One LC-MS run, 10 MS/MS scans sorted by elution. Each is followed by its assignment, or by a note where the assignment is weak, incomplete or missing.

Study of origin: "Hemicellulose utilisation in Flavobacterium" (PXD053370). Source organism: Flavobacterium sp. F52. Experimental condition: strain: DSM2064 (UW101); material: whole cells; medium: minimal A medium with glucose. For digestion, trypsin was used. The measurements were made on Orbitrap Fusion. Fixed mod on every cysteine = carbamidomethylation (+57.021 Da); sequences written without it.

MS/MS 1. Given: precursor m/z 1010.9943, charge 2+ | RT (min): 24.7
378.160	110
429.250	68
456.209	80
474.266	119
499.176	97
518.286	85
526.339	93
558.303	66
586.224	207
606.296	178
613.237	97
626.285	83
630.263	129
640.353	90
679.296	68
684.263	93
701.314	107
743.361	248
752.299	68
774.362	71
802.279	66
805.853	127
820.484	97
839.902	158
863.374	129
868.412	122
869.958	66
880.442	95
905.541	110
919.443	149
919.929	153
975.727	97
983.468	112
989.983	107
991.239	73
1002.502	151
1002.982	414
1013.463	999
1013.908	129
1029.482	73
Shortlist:
1. ALTGNDEIVDIHHAGTAMR (confidence 0.90)
Theoretical neutral mass: 2019.9796 Da; Share of listed intensity explained: 16%; Neutral mass: 2019.974 Da
Fragment matches: 743.36 [y7] | 606.30 [y6] | 839.90 [y15^2] | 868.41 [y16^2] | 701.31 [b7] | 774.36 [y14-NH3^2]

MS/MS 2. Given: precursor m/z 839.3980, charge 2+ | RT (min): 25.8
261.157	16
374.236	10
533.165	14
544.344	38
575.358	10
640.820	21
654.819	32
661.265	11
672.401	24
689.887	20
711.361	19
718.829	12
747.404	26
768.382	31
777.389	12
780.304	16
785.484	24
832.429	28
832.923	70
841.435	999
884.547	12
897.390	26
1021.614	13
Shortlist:
1. IQEMTEKWEQMPK (confidence 0.60)
Neutral mass: 1676.781 Da
Fragment matches: 718.83 [y11^2]

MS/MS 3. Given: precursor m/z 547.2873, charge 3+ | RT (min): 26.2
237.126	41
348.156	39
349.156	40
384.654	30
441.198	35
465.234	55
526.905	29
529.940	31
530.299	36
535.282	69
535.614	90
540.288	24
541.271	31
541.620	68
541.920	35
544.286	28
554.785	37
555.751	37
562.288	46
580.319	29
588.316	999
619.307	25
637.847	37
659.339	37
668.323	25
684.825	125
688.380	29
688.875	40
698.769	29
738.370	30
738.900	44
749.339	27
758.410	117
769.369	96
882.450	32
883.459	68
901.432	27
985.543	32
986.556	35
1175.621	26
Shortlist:
1. YTTVPPVITDDYKK (confidence 0.99)
Theoretical neutral mass: 1638.8505 Da; Share of listed intensity explained: 67%; Neutral mass: 1638.840 Da
Fragment matches: 588.32 [y10^2] | 758.41 [b7] | 769.37 [y6] | 535.28 [y4-H2O] | 541.62 [p-NH3^3] | 465.23 [b4] | 562.29 [b5] | 738.90 [y13^2] | 237.13 [a2] | 348.16 [b3-H2O] | 659.34 [b6] | 637.85 [y11^2] | 882.45 [y7] | 738.37 [b13-H2O^2] | 688.38 [y12^2] | 544.29 [b5-H2O] | 1175.62 [y10] | 668.32 [y5]

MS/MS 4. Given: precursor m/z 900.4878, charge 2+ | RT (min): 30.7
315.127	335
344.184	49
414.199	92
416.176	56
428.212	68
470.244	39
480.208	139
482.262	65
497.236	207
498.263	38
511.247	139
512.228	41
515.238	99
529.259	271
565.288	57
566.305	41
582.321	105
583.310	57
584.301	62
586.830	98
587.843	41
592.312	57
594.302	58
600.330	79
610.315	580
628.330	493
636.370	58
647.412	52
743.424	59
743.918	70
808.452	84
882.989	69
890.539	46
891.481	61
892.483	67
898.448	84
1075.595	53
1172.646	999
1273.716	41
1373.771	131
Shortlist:
1. GQEITVPGEEITSAIKK (confidence 0.90)
Theoretical neutral mass: 1798.9676 Da; Share of listed intensity explained: 65%; Neutral mass: 1798.961 Da
Fragment matches: 1172.65 [y11] | 610.32 [b6-H2O] | 628.33 [b6] | 315.13 [b3] | 529.26 [b5] | 511.25 [b5-H2O] | 586.83 [y11^2] | 600.33 [a6] | 428.21 [b4] | 891.48 [p-H2O^2] | 743.42 [y14^2] | 636.37 [y12^2] | 1075.60 [y10] | 647.41 [y6] | 512.23 [b5-NH3]

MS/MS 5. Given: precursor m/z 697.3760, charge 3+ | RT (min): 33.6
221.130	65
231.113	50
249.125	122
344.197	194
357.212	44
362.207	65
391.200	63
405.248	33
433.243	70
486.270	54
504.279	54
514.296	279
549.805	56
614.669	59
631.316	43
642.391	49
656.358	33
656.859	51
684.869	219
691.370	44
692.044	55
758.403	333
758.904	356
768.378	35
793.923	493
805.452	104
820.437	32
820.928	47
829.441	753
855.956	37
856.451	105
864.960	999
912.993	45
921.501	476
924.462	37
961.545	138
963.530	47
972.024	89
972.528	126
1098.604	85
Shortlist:
1. FTIAAAFGNVHGVYKPGNVK (confidence 0.99)
Theoretical neutral mass: 2089.1109 Da; Share of listed intensity explained: 94%; Neutral mass: 2089.106 Da
Fragment matches: 864.96 [y17^2] | 829.44 [y16^2] | 793.92 [y15^2] | 921.50 [y18^2] | 758.90 [y14^2 13C] | 758.40 [y14^2] | 514.30 [y5] | 684.87 [y13^2] | 344.20 [b3-H2O] | 961.55 [y9] | 972.53 [y19^2 13C] | 249.13 [b2] | 856.45 [y17-NH3^2] | 805.45 [y7] | 972.02 [y19^2] | 1098.60 [y10] | 433.24 [b4] | 221.13 [a2] | 362.21 [b3] | 614.67 [y18^3] | 549.81 [y10^2] | 486.27 [b5-H2O] | 504.28 [b5] | 656.86 [y12^2 13C] | 231.11 [b2-H2O] | 642.39 [y6] | 820.93 [y16-NH3^2] | 912.99 [y18-NH3^2] | 357.21 [int(TIAA)] | 691.37 [p-H2O^3] | 405.25 [a4] | 656.36 [y12^2]

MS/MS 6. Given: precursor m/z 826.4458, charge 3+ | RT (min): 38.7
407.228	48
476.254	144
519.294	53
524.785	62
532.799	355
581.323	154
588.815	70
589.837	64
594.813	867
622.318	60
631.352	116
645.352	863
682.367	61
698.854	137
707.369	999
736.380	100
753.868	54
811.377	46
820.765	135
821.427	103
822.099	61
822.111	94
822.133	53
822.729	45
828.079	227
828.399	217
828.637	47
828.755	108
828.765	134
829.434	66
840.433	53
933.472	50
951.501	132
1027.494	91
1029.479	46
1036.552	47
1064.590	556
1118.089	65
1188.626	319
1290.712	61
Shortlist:
1. LKCHILDALPQPGGQLSELYPK (confidence 0.90)
Theoretical neutral mass: 2476.3148 Da; Share of listed intensity explained: 69%; Neutral mass: 2476.316 Da
Fragment matches: 707.37 [y13^2] | 594.81 [y11^2] | 645.35 [b11^2] | 1064.59 [b9] | 532.80 [b9^2] | 1188.63 [y11] | 581.32 [b10^2] | 476.25 [b8^2] | 698.85 [y13-NH3^2] | 820.77 [p-NH3^3] | 951.50 [b8] | 736.38 [y6] | 407.23 [y3]

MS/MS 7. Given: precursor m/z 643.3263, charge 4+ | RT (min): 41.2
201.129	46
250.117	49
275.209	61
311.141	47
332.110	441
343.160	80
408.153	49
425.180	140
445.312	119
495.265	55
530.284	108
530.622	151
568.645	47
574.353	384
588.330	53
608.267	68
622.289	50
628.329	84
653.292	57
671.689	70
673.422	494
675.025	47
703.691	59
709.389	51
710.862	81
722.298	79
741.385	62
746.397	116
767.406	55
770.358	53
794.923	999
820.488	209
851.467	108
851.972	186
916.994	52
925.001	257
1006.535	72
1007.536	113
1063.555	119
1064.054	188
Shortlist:
1. SEDINYFIPHVSSNFFVEGLKK (confidence 0.99)
Theoretical neutral mass: 2569.2853 Da; Share of listed intensity explained: 81%; Neutral mass: 2569.276 Da
Fragment matches: 794.92 [y14^2] | 673.42 [y6] | 332.11 [b3] | 574.35 [y5] | 925.00 [y16^2] | 820.49 [y7] | 1064.05 [y18^2 13C] | 851.97 [y15^2 13C] | 530.62 [y14^3 13C] | 425.18 [int(NYF)] | 445.31 [y4] | 1063.56 [y18^2] | 746.40 [y13^2] | 530.28 [y14^3] | 851.47 [y15^2] | 628.33 [y11^2] | 343.16 [int(DIN)] | 722.30 [b6] | 1006.54 [y17^2] | 275.21 [y2] | 622.29 [int(PHVSSN)] | 311.14 [int(YF)]

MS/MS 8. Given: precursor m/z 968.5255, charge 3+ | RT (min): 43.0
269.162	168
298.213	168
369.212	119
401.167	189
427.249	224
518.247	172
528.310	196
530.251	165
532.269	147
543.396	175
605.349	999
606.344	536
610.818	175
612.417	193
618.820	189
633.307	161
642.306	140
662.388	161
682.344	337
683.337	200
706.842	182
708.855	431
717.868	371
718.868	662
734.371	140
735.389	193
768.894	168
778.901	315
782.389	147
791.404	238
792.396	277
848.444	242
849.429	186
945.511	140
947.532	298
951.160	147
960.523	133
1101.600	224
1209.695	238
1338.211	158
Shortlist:
1. TKGGM(+15.99)IVDVFGIEAFLPGSQIDVKPIR (confidence 0.60)
Neutral mass: 2902.555 Da
Fragment matches: 605.35 [y11^2] | 708.86 [b14-H2O^2] | 717.87 [b14^2] | 682.34 [b13^2] | 791.40 [b15^2] | 1209.70 [y11] | 528.31 [y9^2] | 612.42 [y5] | 269.16 [b3-H2O] | 782.39 [b15-H2O^2]

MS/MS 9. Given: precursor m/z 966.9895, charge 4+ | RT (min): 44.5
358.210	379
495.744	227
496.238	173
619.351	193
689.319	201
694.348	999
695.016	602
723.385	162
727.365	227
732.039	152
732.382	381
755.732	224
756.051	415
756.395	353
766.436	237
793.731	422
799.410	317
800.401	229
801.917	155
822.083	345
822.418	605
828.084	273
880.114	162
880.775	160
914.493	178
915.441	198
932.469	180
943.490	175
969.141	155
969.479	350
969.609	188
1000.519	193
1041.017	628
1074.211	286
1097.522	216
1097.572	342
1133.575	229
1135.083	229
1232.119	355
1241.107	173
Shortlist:
1. MPVNPSVHQPMGLLHGGASVALAESVGSAASFFFINPK (confidence 0.60)
Neutral mass: 3863.929 Da
Fragment matches: 694.35 [b21^3] | 1041.02 [b21^2] | 358.21 [y3] | 1232.12 [b25-H2O^2] | 1097.57 [b22^2] | 495.74 [b9^2] | 727.37 [y14-H2O^2] | 755.73 [b23^3] | 932.47 [b29^3] | 1241.11 [b25^2] | 732.04 [b22^3]

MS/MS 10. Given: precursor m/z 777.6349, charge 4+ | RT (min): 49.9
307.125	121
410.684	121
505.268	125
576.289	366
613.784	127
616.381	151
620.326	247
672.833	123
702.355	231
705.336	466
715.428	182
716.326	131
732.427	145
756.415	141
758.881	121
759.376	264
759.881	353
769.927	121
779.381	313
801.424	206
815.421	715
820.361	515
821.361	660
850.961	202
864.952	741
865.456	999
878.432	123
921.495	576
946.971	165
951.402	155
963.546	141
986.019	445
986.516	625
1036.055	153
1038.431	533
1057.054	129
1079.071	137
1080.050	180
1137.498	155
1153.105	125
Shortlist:
1. RLSESLFTAPHYNLVIEVSMDEAMQAR (confidence 0.90)
Theoretical neutral mass: 3106.5216 Da; Share of listed intensity explained: 60%; Neutral mass: 3106.510 Da
Fragment matches: 865.46 [b15^2 13C] | 864.95 [b15^2] | 815.42 [b14^2] | 986.52 [b17^2 13C] | 921.50 [b16^2] | 1038.43 [y9] | 820.36 [y7] | 705.34 [y6] | 986.02 [b17^2] | 576.29 [y5] | 620.33 [b11^2] | 951.40 [y8] | 1137.50 [y10] | 1079.07 [b19^2] | 410.68 [y7^2] | 758.88 [b13^2]